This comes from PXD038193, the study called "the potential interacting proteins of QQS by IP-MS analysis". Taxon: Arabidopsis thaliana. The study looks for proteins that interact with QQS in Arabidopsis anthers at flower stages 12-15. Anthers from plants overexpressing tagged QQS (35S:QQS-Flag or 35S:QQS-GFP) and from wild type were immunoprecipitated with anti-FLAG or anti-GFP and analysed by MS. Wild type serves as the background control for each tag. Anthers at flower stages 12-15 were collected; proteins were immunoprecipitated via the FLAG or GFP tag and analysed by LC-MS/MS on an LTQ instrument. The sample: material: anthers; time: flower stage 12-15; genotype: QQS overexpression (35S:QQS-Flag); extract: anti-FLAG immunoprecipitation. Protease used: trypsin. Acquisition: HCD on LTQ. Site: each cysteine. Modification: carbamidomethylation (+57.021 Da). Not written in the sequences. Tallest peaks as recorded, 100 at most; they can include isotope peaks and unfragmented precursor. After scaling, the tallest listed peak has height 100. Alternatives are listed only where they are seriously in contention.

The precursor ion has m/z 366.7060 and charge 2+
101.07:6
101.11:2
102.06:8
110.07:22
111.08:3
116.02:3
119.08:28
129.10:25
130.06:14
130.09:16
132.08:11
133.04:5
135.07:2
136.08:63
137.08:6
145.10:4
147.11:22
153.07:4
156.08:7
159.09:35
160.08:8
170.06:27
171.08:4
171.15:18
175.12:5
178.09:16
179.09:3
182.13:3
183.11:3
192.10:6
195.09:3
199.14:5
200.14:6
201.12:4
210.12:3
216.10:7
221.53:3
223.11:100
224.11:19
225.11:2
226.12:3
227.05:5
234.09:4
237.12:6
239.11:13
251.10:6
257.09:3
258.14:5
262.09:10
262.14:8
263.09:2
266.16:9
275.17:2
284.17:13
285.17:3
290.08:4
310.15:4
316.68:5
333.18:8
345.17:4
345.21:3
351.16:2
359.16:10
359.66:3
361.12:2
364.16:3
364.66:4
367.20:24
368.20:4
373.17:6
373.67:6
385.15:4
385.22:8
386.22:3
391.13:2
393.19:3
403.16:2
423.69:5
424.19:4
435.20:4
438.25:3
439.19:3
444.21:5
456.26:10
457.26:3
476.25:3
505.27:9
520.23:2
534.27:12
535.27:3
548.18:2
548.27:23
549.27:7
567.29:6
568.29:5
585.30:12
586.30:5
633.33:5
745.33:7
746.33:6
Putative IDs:
- VVIGCGK | 90%
Modifications: only the fixed ones; Formula: C31H57N9O9S; Theoretical neutral mass: 731.4000 Da; Precursor error: -3.5 ppm; Share of listed intensity explained: 13%; Measured neutral mass: 731.397 Da; Stretches of unproven order: I3-G4, C5-G6
Explained peaks: 129.10 [y1-H2O+], 147.11 [y1+], 171.15 [a2+], 130.09 [y1-NH3+], 534.27 [y5+], 133.04 [imm. C(cam)], 633.33 [y6+], 199.14 [b2+], 364.16 [y3+], 101.11 [imm. K]